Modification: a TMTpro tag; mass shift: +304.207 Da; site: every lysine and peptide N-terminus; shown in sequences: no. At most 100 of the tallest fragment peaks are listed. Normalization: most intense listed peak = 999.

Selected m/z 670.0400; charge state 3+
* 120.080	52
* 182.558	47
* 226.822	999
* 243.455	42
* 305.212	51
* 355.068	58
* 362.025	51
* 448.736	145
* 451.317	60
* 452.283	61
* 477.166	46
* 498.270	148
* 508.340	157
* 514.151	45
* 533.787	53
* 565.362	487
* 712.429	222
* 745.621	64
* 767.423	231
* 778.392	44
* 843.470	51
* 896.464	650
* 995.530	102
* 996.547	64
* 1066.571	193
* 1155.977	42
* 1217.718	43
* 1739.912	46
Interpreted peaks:
120.080 → Imm-F
305.212 → tag ion
451.317 → y1
452.283 → b1
508.340 → y2
565.362 → b2
712.429 → y4
767.423 → b4
843.470 → y5
896.464 → b5
995.530 → b6
996.547 → y7-NH3
1066.571 → b7
Best hit: FISDEVAVMFGGK (high)
Precursor mass error: -0.7 ppm | Share of listed intensity explained: 56% | Cleavages seen: 10 of 12 | Organism: Bdellovibrio bacteriovorus | Measured neutral mass: 2007.098 Da | Stretches of unproven order: S3-D4, F10-G11

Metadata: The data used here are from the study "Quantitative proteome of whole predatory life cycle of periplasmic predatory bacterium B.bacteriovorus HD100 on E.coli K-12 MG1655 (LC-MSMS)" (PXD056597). Source organism: Bdellovibrio bacteriovorus HD100. Sample conditions: strain: HD100 and K-12 MG1655; material: cell pellet; genotype: wild type; medium: Ca/HEPES buffer. Enzyme used for proteolysis: trypsin. Recorded on Orbitrap Fusion Lumos.